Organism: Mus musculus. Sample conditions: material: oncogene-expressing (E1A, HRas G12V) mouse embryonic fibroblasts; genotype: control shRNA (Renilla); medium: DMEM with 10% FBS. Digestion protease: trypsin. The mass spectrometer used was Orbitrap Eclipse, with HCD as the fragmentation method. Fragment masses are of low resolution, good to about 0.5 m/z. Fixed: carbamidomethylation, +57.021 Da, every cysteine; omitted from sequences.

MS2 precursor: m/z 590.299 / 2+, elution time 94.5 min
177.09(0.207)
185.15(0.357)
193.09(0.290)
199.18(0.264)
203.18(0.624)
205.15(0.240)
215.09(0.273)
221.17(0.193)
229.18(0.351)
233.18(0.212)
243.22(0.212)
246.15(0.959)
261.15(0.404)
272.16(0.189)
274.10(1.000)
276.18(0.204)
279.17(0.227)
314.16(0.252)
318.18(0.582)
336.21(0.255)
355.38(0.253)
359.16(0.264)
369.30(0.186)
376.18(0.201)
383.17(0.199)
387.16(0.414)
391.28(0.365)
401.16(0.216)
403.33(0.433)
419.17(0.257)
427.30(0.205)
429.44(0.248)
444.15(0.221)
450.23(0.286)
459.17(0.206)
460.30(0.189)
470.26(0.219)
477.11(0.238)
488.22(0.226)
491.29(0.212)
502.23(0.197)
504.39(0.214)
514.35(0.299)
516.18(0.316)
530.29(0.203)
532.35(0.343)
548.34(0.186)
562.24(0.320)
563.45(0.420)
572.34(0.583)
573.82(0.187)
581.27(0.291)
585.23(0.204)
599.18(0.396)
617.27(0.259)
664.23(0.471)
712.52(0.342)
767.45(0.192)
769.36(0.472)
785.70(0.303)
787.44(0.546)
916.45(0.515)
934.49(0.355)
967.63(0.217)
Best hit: SDALETLGFLN
Est. probability: 0.99
Theoretical neutral mass: 1178.5819 Da | Cleavages seen: 8 of 10 | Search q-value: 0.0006 | Protein match: Heterogeneous nuclear ribonucleoprotein L (Hnrnpl, Q8R081) | Protein's organism: Mus musculus | Measured neutral mass: 1178.583 Da | Termini: one end was not made by the enzyme | Stretches of unproven order: S1-D2, L10-N11
Ion assignments:
- b2-H2O+, 185.15
- b2+, 203.18
- y2+ or a3+, 246.15
- b3+, 274.10
- a4+, 359.16
- b4-H2O+, 369.30
- y3-NH3+, 376.18
- b4+, 387.16
- y4+, 450.23
- b5+, 516.18
- y5+, 563.45
- parent-H2O++, 581.27
- b6+, 617.27
- y6+, 664.23
- b8-H2O+, 769.36
- b8+, 787.44
- b9-H2O+, 916.45
- b9+, 934.49